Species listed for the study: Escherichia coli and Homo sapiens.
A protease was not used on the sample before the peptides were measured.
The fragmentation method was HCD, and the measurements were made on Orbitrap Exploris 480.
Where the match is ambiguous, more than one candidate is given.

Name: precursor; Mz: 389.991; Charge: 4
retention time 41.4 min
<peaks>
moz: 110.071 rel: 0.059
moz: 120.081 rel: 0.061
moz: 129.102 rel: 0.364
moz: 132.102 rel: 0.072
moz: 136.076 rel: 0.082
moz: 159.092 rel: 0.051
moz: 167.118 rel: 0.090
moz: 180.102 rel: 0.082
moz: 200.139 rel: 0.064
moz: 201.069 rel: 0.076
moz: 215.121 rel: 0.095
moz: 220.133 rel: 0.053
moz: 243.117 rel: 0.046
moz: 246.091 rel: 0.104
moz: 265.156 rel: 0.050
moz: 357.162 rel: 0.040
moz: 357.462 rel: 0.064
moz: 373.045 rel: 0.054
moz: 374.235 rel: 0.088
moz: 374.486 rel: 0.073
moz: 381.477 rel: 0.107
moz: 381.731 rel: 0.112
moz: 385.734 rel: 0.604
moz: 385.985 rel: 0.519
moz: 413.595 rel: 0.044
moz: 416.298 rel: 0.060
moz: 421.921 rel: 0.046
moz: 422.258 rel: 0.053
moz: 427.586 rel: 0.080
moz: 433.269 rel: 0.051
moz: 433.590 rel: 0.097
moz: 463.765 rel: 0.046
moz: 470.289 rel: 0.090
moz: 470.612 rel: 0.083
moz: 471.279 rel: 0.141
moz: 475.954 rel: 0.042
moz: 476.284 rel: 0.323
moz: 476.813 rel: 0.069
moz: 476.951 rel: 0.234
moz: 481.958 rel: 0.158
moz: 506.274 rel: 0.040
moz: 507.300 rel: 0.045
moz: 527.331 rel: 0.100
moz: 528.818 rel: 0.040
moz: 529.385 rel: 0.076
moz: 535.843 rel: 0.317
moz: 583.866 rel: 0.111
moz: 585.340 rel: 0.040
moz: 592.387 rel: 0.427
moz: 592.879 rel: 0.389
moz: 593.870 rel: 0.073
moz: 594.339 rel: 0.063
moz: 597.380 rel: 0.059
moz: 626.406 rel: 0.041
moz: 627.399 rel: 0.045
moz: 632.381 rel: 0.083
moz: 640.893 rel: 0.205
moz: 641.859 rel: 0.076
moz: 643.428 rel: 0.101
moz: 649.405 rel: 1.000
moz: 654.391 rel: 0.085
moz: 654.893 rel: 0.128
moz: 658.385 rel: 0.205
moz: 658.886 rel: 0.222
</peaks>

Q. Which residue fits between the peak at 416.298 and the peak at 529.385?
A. The residue matching the gap of 113.087 is leucine or isoleucine (L/I), residue mass 113.084.

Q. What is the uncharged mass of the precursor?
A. M = (m/z − 1.00728) × 4 = 1555.935 Da.

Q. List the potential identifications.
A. KMNLTRGINLRKI
Probability: 99%
Competing matches: none found

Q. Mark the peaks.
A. 649.405 is y11^2+, 385.734 is precursor-17^4+, 385.985 is precursor-17^4+ iso1, 592.387 is y10^2+, 535.843 is y9^2+, 476.951 is y12^3+, 640.893 is y11-17^2+, 583.866 is y10-17^2+, 246.091 is int(MN), 643.428 is y5, 527.331 is y9-17^2+, 529.385 is y4, 132.102 is y1, 476.813 is y8-17^2+, 200.139 is y3-17^2+, 416.298 is y3, 433.269 is y11^3+, 243.117 is b2-17, 475.954 is b12^3+, 626.406 is y5-17, 357.162 is b3-17, 506.274 is b9-17^2+